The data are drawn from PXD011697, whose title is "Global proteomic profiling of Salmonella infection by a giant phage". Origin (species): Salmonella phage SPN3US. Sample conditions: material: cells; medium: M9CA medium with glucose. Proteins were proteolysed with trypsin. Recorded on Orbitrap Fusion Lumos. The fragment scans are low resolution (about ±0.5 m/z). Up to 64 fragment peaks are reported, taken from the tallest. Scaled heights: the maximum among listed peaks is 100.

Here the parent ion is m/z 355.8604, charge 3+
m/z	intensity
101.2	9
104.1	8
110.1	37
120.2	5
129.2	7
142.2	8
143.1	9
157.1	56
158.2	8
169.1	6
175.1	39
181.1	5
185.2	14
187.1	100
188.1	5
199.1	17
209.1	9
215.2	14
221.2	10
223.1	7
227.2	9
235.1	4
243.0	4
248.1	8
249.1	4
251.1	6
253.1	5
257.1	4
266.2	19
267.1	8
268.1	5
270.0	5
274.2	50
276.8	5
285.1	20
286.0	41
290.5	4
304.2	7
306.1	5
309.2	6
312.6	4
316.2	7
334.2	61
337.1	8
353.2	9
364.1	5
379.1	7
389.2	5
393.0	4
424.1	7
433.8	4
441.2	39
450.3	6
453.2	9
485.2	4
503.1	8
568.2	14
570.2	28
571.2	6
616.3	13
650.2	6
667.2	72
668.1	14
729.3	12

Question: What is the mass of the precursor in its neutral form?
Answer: Evaluating 3 × (m/z − 1.00728) gives 1064.559 Da.

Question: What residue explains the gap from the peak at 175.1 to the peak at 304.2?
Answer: Gap: 129.1 | Match: glutamate (E) | Residue mass: 129.0

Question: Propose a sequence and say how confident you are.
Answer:
1. TLAIPEHER: 0.99

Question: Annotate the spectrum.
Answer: {"175.1": "y1", "304.2": "y2", "441.2": "y3", "221.2": "y3²⁺", "570.2": "y4", "667.2": "y5", "334.2": "y5²⁺", "215.2": "b2", "157.1": "y1-H2O", "424.1": "y3-NH3", "187.1": "a2", "286.0": "y4²⁺ or b3", "110.1": "Imm-H", "571.2": "y4 iso1", "668.1": "y5 iso1"}

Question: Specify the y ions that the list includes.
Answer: y1, y2, y3, y4 and y5.

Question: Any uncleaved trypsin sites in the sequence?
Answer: No missed cleavages.

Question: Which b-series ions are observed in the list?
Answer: b2.

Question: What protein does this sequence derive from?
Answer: Tail assembly-like protein (SPN3US_0157, G5DEQ0), residues 181 to 189.